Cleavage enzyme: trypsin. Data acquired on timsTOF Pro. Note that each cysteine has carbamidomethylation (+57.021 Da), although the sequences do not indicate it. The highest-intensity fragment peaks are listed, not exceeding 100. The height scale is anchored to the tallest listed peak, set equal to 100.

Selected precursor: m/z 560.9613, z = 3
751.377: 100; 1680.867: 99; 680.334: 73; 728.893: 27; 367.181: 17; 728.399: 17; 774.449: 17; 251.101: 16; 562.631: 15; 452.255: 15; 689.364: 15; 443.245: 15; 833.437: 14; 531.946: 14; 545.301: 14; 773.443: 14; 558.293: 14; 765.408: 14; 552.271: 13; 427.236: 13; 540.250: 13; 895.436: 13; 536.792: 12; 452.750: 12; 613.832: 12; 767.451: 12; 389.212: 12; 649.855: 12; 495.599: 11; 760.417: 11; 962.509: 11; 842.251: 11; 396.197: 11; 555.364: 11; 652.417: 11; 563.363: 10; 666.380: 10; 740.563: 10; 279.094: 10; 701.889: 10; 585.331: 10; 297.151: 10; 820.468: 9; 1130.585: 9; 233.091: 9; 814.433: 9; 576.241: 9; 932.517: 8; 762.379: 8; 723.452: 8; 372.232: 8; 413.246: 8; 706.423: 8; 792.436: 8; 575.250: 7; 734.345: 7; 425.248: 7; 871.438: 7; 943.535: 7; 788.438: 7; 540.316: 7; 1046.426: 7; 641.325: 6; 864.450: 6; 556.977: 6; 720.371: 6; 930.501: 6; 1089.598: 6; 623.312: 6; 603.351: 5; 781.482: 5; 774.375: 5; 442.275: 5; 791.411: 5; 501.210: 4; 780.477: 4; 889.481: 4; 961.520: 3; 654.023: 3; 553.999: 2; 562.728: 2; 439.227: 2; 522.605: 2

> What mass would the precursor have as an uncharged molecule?
1679.862 Da, where the mass equals 3 times (m/z − 1.00728).

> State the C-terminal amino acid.
Arginine, R.

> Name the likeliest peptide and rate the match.
  YDANKKPIAGAYVDR (0.99)

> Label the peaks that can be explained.
y3 +VDR 389.212
y4 +Y 552.271
y5 +A 623.312
y6 +G 680.334
y7 +A 751.377
y8 +I 864.450
y9 +P 961.520
y10 +K 1089.598
y10 2+ 545.301
y12 2+ +NK 666.380
y13 2+ +A 701.889
b2 +YD 279.094
b6 720.371
b8 +PI 930.501
y7-NH3 734.345
y7-H2O 2+ 367.181
y10-NH3 2+ 536.792
b5-NH3 575.250
a2 251.101
parent 1680.867
internal ANKK 442.275

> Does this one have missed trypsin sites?
No cut occurred after K5, so the count is 1.

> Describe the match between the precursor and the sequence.
The expected m/z is 560.9616, making the error -0.6 ppm.